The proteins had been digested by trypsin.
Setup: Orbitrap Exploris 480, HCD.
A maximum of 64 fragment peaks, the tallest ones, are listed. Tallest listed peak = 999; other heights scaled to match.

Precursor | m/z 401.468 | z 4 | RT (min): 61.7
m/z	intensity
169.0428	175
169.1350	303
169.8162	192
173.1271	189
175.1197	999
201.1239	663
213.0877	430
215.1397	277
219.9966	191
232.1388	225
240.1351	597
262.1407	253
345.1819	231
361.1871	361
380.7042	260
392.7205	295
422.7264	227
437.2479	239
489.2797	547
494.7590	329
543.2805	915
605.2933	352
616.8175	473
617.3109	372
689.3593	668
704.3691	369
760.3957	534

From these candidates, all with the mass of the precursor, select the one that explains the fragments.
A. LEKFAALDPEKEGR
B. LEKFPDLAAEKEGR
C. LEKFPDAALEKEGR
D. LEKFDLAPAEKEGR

Pick B, LEKFPDLAAEKEGR. Matched b and y ions: 6 for A, 12 for B, 8 for C and 8 for D.

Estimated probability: 99%
Assigned peaks: 175.12 -> y1; 213.09 -> internal PD; 215.14 -> a2; 232.14 -> y2; 345.18 -> y6^2; 361.19 -> y3; 380.70 -> y7^2; 437.25 -> y8^2; 489.28 -> y4; 494.76 -> y9^2; 543.28 -> y10^2; 616.82 -> y11^2; 689.36 -> y6; 760.40 -> y7